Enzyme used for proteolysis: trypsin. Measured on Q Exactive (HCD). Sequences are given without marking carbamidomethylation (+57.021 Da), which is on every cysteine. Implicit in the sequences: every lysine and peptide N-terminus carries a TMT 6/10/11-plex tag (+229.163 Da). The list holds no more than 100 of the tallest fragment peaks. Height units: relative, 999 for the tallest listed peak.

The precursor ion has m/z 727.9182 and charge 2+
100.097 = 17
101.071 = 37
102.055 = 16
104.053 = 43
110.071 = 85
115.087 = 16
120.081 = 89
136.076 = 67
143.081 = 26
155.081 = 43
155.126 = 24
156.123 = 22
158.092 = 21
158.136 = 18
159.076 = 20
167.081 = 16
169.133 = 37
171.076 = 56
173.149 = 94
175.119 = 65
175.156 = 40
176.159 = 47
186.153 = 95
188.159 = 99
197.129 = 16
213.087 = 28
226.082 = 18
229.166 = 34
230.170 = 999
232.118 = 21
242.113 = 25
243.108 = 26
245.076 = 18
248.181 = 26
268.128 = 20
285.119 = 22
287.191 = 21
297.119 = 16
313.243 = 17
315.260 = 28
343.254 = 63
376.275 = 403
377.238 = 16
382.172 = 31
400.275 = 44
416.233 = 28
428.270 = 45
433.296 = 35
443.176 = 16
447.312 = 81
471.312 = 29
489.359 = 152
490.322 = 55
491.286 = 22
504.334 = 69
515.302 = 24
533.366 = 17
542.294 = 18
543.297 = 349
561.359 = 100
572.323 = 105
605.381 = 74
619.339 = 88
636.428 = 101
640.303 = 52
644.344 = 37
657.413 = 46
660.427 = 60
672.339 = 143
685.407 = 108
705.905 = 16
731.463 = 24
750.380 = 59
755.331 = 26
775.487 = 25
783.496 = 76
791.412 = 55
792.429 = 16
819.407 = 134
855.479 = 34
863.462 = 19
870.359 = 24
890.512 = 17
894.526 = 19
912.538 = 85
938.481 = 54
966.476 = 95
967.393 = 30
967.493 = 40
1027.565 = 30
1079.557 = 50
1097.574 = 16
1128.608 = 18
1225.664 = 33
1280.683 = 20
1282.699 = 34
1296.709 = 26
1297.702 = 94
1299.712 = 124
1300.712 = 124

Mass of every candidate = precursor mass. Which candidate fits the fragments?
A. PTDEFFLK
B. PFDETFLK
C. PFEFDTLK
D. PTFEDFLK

Option A. The number of matched b and y ions is 13 for A, 7 for B, 5 for C and 9 for D.

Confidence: 99%
Ion assignments: 102.055 -> immonium E, 120.081 -> immonium F, 230.170 -> whole tag, 376.275 -> y1, 400.275 -> a2, 428.270 -> b2, 489.359 -> y2, 515.302 -> a3, 543.297 -> b3, 636.428 -> y3, 644.344 -> a4, 672.339 -> b4, 783.496 -> y4, 791.412 -> a5, 819.407 -> b5, 894.526 -> y5-H2O, 912.538 -> y5, 938.481 -> a6, 966.476 -> b6, 1027.565 -> y6, 1079.557 -> b7, 1128.608 -> y7